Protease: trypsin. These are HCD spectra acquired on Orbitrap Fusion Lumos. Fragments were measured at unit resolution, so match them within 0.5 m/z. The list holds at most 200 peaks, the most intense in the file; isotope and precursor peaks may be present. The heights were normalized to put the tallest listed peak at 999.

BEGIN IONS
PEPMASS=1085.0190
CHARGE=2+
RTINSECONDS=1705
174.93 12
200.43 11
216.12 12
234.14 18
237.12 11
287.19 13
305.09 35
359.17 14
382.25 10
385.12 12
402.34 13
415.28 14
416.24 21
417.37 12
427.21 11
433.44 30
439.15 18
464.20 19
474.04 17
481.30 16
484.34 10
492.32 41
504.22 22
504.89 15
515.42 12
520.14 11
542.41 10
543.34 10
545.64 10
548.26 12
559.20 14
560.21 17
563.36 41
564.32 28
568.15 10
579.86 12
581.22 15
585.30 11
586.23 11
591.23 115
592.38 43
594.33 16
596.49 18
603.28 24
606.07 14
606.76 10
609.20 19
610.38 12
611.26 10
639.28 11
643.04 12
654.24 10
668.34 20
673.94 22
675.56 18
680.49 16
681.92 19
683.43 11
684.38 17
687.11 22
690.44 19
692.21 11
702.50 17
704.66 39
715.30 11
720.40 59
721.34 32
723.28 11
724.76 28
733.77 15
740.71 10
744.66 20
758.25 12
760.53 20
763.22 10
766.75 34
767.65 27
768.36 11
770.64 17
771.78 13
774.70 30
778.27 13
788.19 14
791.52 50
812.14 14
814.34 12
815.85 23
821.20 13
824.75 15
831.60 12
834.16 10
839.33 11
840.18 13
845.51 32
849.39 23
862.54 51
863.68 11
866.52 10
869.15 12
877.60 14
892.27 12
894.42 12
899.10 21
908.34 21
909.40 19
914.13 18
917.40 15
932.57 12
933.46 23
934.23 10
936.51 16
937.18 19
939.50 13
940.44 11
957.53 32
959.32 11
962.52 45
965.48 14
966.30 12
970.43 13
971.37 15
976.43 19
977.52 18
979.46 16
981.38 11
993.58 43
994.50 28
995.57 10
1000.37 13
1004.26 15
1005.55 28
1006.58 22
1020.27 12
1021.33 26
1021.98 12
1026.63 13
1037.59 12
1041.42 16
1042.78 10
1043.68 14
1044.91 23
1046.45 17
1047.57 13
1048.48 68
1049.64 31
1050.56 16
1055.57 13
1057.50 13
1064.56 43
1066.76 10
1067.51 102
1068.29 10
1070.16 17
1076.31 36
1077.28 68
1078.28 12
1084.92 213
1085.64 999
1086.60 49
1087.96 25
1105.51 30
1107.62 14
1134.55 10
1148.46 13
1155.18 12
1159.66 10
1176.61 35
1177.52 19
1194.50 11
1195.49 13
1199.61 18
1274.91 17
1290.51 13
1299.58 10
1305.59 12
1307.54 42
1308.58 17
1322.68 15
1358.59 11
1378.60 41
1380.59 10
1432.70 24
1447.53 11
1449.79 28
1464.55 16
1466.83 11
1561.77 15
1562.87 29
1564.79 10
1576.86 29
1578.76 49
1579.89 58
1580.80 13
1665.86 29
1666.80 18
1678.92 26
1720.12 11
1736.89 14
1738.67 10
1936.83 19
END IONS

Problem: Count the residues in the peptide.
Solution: It has 20 residues.

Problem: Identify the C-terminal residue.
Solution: K = lysine.

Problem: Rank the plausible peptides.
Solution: [Gln->pyro-Glu]-QKDHVEQQEAMASLSAQASK (0.99)

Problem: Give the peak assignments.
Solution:
234.14,y2
305.09,y3
504.22,y5
791.52,y8
862.54,y9
993.58,y10
1064.56,y11
1449.79,y14
1578.76,y15
492.32,b4
720.40,b6
976.43,b8
1105.51,b9
1176.61,b10
1307.54,b11
1378.60,b12
1665.86,b15
1736.89,b16
216.12,y2-H2O
287.19,y3-H2O
415.28,y4-H2O
416.24,y4-NH3
845.51,y9-NH3
1432.70,y14-NH3
563.36,a5
591.23,b5 or y6
1076.31,precursor-H2O(2+)
721.34,b6 M+1
863.68,y9 M+1
994.50,y10 M+1
1177.52,b10 M+1
1308.58,b11 M+1
1579.89,y15 M+1
1666.80,b15 M+1

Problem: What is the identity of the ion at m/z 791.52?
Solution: The signal at m/z 791.52 corresponds to y8, namely the last 8 residues (SLSAQASK), charge 1+.

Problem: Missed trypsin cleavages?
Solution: Count: 1. Location: after K2.

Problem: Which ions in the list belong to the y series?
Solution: y2, y3, y5, y8, y9, y10, y11, y14 and y15.

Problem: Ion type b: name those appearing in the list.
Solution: b4, b6, b8, b9, b10, b11, b12, b15 and b16.